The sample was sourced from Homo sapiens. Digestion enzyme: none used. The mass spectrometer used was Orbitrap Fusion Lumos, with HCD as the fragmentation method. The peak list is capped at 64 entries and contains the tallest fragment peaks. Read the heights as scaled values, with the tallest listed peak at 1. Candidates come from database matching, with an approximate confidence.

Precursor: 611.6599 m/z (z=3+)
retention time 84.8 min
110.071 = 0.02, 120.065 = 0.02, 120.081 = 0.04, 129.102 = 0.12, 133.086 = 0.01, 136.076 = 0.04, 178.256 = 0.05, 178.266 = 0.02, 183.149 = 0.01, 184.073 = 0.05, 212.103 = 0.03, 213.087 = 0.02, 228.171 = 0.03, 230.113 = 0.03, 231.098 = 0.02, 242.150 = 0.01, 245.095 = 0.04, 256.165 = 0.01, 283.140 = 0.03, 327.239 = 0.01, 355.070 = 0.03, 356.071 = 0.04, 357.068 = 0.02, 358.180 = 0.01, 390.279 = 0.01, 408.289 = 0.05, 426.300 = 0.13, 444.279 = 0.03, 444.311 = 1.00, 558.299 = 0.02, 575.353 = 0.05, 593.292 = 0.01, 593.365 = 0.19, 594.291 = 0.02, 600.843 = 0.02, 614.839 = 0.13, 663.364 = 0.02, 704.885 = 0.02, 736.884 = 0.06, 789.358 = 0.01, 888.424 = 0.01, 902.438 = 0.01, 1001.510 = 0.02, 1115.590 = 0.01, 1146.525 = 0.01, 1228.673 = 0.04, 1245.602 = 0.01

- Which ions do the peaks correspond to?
  120.065 -> y1 | 228.171 -> b2 | 327.239 -> b3 | 1115.590 -> b9 | 558.299 -> b9 2+ | 1228.673 -> b10 | 614.839 -> b10 2+ | 663.364 -> b11 2+ | 736.884 -> b12 2+ | 230.113 -> y2-H2O | 231.098 -> y2-NH3 | 110.071 -> imm(H) | 120.081 -> imm(F)

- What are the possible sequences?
  VKVLDFEHFLPM[+15.9949]LQT
Posterior probability: 0.99

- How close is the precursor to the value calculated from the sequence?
  The error is +2.0 ppm relative to the theoretical m/z of 611.6587.